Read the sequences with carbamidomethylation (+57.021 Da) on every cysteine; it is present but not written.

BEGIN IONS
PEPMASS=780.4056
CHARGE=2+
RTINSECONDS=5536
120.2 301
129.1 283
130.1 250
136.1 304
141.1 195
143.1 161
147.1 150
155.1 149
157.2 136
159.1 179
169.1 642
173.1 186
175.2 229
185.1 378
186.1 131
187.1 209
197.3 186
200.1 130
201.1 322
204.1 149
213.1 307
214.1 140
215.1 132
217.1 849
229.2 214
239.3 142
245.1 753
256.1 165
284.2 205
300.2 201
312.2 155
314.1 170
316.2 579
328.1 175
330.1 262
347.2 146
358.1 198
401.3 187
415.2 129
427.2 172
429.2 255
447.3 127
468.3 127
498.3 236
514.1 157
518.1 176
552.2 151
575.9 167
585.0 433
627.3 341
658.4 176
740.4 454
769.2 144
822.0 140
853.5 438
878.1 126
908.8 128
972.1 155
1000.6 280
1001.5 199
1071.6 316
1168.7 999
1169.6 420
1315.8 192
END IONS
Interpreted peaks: {"imm F": 120.2, "a(2)+": 217.1, "b(2)+": 245.1, "y(3)+": 427.2, "y(4)+": 498.3, "y(10)++": 585.0, "y(5)+": 627.3, "y(11)++": 658.4, "y(6)+": 740.4, "y(7)+": 853.5, "y(8)+": 1000.6, "y(8)+ iso1": 1001.5, "y(9)+": 1071.6, "y(10)+": 1168.7, "y(10)+ iso1": 1169.6, "y(11)+": 1315.8}
Candidate: IMFPAFLLEAHRD, probability 99%
Explained intensity: 40% | Cleavages seen: 9 of 12 | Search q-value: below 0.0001

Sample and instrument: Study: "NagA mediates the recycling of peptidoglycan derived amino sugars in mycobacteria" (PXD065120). Origin (species): Mycolicibacterium smegmatis. Recorded for this sample: material: whole cells; medium: Middlebrook 7H9; time: mid-exponential phase (OD600 0.8); genotype: wild type. The peptides result from digestion with trypsin. Measured on Orbitrap Fusion. Expect fragment mass errors of up to 0.5 m/z.